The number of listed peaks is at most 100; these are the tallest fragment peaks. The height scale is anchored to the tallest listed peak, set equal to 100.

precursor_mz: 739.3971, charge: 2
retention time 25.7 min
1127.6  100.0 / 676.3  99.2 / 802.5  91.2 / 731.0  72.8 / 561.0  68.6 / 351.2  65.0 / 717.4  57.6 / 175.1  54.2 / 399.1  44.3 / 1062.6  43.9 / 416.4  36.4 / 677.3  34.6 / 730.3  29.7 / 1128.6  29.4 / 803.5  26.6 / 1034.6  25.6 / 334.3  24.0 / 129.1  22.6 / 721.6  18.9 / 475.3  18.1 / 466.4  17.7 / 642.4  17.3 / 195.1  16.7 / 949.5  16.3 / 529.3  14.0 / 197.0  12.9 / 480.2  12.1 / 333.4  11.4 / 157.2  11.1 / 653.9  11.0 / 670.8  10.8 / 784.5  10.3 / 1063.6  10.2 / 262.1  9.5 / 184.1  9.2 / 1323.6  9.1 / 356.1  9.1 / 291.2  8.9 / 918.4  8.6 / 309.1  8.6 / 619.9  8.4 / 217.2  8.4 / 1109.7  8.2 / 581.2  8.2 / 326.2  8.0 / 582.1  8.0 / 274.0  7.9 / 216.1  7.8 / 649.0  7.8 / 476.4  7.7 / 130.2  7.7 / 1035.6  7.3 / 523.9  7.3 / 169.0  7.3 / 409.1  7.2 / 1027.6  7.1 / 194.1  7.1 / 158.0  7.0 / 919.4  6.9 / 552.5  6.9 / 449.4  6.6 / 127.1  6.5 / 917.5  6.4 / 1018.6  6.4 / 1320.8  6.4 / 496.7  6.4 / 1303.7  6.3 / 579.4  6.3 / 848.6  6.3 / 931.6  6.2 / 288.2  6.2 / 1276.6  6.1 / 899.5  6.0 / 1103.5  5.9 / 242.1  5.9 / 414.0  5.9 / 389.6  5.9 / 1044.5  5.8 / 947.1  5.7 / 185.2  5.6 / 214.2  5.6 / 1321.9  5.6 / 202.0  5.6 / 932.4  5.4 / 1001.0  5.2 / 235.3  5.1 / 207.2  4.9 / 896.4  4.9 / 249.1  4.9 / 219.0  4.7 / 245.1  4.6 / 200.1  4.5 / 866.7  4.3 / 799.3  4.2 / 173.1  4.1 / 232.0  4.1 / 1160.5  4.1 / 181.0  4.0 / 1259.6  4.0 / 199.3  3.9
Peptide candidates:
* HGRPLDTATIPGSR, 99%
Modifications: none
Explained intensity: 54%
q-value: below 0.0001
From protein: Malto-oligosyltrehalose trehalohydrolase (treZ, I7G8P5)
Order not fixed by the main ion series: P4-L5, T7-A8, P11-G12
Interpreted peaks:
y1 175.1
b2 195.1
y2-NH3 245.1
y2 262.1
b3-NH3 334.3
b3 351.2
y4 416.4
b9^2 475.3
y5 529.3
y12^2 642.4
y13^2 670.8
b6 676.3
b6+i 677.3
p-H2O^2 730.3
y8-H2O 784.5
y8 802.5
y8+i 803.5
b8 848.6
y9-H2O 899.5
y9 917.5
b9-H2O 931.6
b9 949.5
a10 1034.6
b10-H2O 1044.5
b10 1062.6
b10+i 1063.6
y11-H2O 1109.7
y11 1127.6
y11+i 1128.6
b13 1303.7
y13-NH3 1323.6

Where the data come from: Material from Mycolicibacterium smegmatis was analysed. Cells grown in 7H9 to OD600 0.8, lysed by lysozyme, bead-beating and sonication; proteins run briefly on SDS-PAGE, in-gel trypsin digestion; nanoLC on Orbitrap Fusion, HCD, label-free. Sample details: material: whole cells; medium: Middlebrook 7H9; time: mid-exponential phase (OD600 0.8); genotype: nagA deletion mutant. The protein sample was treated with trypsin for digestion. The measurements were made on Orbitrap Fusion. Fragment masses are of low resolution, good to about 0.5 m/z.